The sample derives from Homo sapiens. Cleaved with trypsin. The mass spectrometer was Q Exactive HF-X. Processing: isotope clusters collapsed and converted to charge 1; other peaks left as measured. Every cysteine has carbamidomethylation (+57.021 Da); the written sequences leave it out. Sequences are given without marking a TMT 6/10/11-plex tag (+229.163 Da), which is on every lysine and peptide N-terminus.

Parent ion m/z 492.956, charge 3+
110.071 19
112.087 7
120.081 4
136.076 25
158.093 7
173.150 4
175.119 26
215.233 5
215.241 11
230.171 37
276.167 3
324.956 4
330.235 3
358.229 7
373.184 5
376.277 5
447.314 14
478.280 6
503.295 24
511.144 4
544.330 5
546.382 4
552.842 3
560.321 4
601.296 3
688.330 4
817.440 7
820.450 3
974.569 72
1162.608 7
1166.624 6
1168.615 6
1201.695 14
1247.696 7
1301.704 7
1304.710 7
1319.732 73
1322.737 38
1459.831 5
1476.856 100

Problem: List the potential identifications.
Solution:
1. QSKGDINTR: 0.99

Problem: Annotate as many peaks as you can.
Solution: 112.087 immonium R-NH3, 158.093 y1-NH3, 175.119 y1, 230.171 intact tag, 276.167 y2, 330.235 a1, 358.229 b1, 373.184 y3-NH3, 503.295 y4, 544.330 b6²⁺, 560.321 y8²⁺, 601.296 y5-NH3, 974.569 b5, 1201.695 b7, 1476.856 p

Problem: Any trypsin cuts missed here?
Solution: 1, after K3.

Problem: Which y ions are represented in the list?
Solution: y1, y2, y4 and y8.

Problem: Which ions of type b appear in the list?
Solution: b1, b5, b6 and b7.